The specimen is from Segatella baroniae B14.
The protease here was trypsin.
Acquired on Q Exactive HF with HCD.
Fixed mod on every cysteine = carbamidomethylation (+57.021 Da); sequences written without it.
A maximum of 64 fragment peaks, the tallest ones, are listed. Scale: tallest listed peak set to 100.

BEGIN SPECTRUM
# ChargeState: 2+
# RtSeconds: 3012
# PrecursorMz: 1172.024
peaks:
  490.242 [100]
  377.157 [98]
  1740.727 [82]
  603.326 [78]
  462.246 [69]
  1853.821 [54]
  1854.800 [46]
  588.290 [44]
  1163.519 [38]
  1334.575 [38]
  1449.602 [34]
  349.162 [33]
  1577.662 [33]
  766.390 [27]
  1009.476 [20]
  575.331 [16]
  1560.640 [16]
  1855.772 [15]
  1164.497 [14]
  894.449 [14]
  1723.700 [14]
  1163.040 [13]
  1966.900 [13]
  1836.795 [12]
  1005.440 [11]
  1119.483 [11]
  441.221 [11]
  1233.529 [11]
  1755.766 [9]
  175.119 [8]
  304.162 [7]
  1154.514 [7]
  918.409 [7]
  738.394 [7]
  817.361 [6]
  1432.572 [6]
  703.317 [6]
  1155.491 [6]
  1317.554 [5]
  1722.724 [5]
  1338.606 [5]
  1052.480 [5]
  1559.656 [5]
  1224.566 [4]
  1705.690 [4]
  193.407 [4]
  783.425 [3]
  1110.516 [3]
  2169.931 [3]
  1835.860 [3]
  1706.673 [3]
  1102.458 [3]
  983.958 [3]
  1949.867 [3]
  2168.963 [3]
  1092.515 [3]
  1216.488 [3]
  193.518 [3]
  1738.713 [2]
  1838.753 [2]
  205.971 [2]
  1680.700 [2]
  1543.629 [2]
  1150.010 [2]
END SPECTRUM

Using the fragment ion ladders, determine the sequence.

The precursor is at m/z 1172.024, its charge is 2+, and its neutral mass is 2342.033 Da.

In the y series, reading runs from the C-terminus and begins at water plus a proton (19.018):
y1 175.119: +156.101 = R
y2 304.162: +129.043 = E
y3 441.221: +137.059 = H
y4 588.290: +147.069 = F
y5 703.317: +115.027 = D
y6 817.361: +114.044 = N
y7 918.409: +101.048 = T
y8 1005.440: +87.031 = S
y9 1119.483: +114.043 = N
y10 1233.529: +114.046 = N
y11 1334.575: +101.046 = T
y12 1449.602: +115.027 = D
y13 1577.662: +128.060 = Q
y14 1740.727: +163.065 = Y
y15 1853.821: +113.094 = L/I
y16 1966.900: +113.079 = L/I
Last y ion to whole peptide (MH+): 376.14 = unidentified residues

b ions: N-terminus first, starting mass one proton (1.007):
b ion 377.157: +376.150 = unidentified residues
b ion 490.242: +113.085 = L/I
b ion 603.326: +113.084 = L/I
b ion 766.390: +163.064 = Y
b ion 894.449: +128.059 = Q
b ion 1009.476: +115.027 = D
b ion 1110.516: +101.040 = T
b ion 1224.566: +114.050 = N
b ion 1338.606: +114.040 = N
b ion 1755.766: +417.160 = unidentified residues

From these steps alone: {376.150}LLYQDTNNSTNDFHER. Read L as L or I.

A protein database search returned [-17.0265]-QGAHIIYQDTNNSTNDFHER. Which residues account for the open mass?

Gap 376.150 -> [-17.0265]-QGAH (376.150)
Whole peptide: calculated 2342.031 Da, measured 2342.033.

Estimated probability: 99%
Matched peaks: 175.119: y1+ | 304.162: y2+ | 349.162: a4+ | 377.157: b4+ | 441.221: y3+ | 462.246: a5+ | 490.242: b5+ | 575.331: a6+ | 588.290: y4+ | 603.326: b6+ | 703.317: y5+ | 738.394: a7+ | 766.390: b7+ | 817.361: y6+ | 894.449: b8+ | 918.409: y7+ | 983.958: y16++ | 1005.440: y8+ | 1009.476: b9+ | 1052.480: y17++ | 1092.515: b10-H2O+ | 1102.458: y9-NH3+ | 1110.516: b10+ | 1119.483: y9+ | 1163.519: p-NH3++ | 1224.566: b11+ | 1233.529: y10+ | 1317.554: y11-NH3+ | 1334.575: y11+ | 1338.606: b12+ | 1432.572: y12-NH3+ | 1449.602: y12+ | 1559.656: y13-H2O+ | 1560.640: y13-NH3+ | 1577.662: y13+ | 1722.724: y14-H2O+ | 1723.700: y14-NH3+ | 1740.727: y14+ | 1755.766: b16+ | 1836.795: y15-NH3+ | 1853.821: y15+ | 1949.867: y16-NH3+ | 1966.900: y16+